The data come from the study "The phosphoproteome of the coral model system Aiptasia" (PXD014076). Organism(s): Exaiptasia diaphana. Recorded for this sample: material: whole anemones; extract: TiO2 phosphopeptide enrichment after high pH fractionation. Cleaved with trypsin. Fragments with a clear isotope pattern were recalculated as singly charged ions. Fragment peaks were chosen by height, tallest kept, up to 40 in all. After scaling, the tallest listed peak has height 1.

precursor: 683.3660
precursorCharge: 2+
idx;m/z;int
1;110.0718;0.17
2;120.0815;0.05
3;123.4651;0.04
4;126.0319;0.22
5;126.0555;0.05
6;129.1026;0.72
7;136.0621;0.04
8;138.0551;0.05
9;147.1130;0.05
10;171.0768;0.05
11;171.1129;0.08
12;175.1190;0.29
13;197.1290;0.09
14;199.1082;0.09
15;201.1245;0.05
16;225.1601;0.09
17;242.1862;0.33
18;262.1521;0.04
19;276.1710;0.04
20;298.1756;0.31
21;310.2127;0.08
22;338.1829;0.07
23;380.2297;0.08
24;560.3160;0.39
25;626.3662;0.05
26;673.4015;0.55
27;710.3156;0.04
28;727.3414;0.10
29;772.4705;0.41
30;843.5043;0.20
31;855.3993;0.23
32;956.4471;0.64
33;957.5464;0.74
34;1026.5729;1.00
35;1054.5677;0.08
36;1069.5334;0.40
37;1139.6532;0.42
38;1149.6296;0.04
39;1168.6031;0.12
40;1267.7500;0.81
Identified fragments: {"171.1129": "int(AV)", "175.1190": "y1", "201.1245": "int(IS)", "225.1601": "b2-NH3", "242.1862": "b2", "262.1521": "y2", "560.3160": "y5", "673.4015": "y6", "772.4705": "y7", "843.5043": "y8", "957.5464": "y9", "1026.5729": "y10-H3PO4", "1139.6532": "y11-H3PO4"}
Match: KLS[+79.9663]NAVLGQISR, probability 99%
Modified residues: phosphorylation on S3 | Molecular formula: C55H101N18O20P | Precursor error: -0.2 ppm | Neutral mass: 1364.717 Da